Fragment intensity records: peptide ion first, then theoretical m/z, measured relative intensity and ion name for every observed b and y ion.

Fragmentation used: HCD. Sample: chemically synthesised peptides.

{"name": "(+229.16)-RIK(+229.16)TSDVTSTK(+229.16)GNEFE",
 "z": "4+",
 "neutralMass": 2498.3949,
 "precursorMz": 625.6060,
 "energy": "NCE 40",
 "msms": [[148.060, 38, "y_1"], [295.129, 33, "y_2"], [348.903, 2, "b_5^3+"], [386.271, 5, "b_1"], [387.245, 98, "b_6^3+"], [420.268, 6, "b_7^3+"], [453.950, 21, "b_8^3+"], [482.961, 7, "b_9^3+"], [580.364, 100, "b_6^2+"], [629.898, 13, "b_7^2+"], [635.729, 30, "b_11^3+"], [654.737, 36, "b_12^3+"], [680.422, 12, "b_8^2+"], [692.751, 65, "b_13^3+"], [723.938, 5, "b_9^2+"], [735.765, 43, "b_14^3+"], [774.461, 3, "b_10^2+"]]}

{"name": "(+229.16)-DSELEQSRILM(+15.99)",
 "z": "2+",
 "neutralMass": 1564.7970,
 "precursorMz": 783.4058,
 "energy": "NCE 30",
 "msms": [[166.053, 16, "y_1"], [279.137, 17, "y_2"], [345.197, 50, "b_1"], [392.221, 2, "y_3"], [432.229, 10, "b_2"], [548.323, 2, "y_4"], [561.272, 39, "b_3"], [587.799, 70, "b_8^2+"], [635.354, 5, "y_5"], [644.341, 43, "b_9^2+"], [674.356, 30, "b_4"], [700.883, 100, "b_10^2+"], [763.413, 12, "y_6"], [803.398, 40, "b_5"], [892.456, 5, "y_7"], [931.457, 15, "b_6"], [1005.540, 6, "y_8"], [1018.489, 6, "b_7"], [1134.582, 2, "y_9"], [1174.590, 1, "b_8"], [1221.614, 11, "y_10"]]}

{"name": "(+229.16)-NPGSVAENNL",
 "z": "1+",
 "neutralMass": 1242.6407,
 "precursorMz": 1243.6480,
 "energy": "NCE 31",
 "msms": [[344.213, 100, "b_1"], [360.188, 2, "y_3"], [441.266, 9, "b_2"], [498.287, 17, "b_3"], [560.267, 3, "y_5"], [585.319, 51, "b_4"], [684.388, 55, "b_5"], [755.425, 40, "b_6"], [884.468, 41, "b_7"], [900.442, 61, "y_9"], [998.510, 18, "b_8"], [1112.553, 18, "b_9"]]}

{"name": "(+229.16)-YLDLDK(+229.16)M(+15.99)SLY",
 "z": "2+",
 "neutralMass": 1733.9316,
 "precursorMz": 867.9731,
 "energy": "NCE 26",
 "msms": [[621.345, 75, "b_3"], [720.894, 25, "b_8^2+"], [777.436, 100, "b_9^2+"], [849.456, 100, "b_5"], [886.491, 50, "y_5"], [1114.602, 50, "y_7"]]}

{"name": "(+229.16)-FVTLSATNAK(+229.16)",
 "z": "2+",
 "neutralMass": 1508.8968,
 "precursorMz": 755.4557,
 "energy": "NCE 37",
 "msms": [[376.276, 43, "y_1"], [377.239, 100, "b_1"], [447.313, 28, "y_2"], [476.307, 58, "b_2"], [561.356, 26, "y_3"], [577.355, 57, "b_3"], [662.403, 32, "y_4"], [690.439, 31, "b_4"], [733.441, 38, "y_5"], [777.471, 34, "b_5"], [820.473, 54, "y_6"], [848.508, 16, "b_6"], [933.557, 23, "y_7"], [949.556, 13, "b_7"], [1034.604, 41, "y_8"], [1063.599, 14, "b_8"], [1133.673, 26, "y_9"], [1134.636, 15, "b_9"]]}

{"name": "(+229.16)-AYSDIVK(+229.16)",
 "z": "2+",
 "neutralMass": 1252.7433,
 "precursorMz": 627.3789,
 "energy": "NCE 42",
 "msms": [[301.207, 52, "b_1"], [376.276, 55, "y_1"], [464.271, 14, "b_2"], [475.344, 24, "y_2"], [551.303, 11, "b_3"], [588.428, 31, "y_3"], [666.330, 100, "b_4"], [703.455, 9, "y_4"], [779.414, 31, "b_5"], [790.487, 11, "y_5"], [953.551, 14, "y_6"]]}

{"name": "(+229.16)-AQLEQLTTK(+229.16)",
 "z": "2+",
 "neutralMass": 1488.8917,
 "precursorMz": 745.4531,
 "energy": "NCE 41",
 "msms": [[301.207, 69, "b_1"], [376.276, 39, "y_1"], [429.266, 100, "b_2"], [477.323, 33, "y_2"], [542.350, 38, "b_3"], [578.371, 38, "y_3"], [671.393, 62, "b_4"], [691.455, 18, "y_4"], [799.451, 57, "b_5"], [819.514, 13, "y_5"], [912.535, 21, "b_6"], [948.556, 11, "y_6"], [1013.583, 8, "b_7"], [1061.640, 8, "y_7"], [1114.631, 2, "b_8"], [1189.699, 4, "y_8"]]}

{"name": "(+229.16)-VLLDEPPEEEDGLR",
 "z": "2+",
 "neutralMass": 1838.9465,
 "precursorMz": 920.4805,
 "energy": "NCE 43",
 "msms": [[175.119, 41, "y_1"], [288.203, 3, "y_2"], [329.239, 69, "b_1"], [345.224, 100, "y_3"], [442.323, 39, "b_2"], [460.251, 11, "y_4"], [555.407, 12, "b_3"], [589.294, 9, "y_5"], [670.434, 52, "b_4"], [718.337, 9, "y_6"], [799.476, 18, "b_5"], [847.379, 2, "y_7"], [896.529, 1, "b_6"], [944.432, 6, "y_8"], [1041.485, 33, "y_9"], [1170.527, 10, "y_10"], [1285.554, 3, "y_11"], [1398.638, 2, "y_12"], [1511.722, 2, "y_13"]]}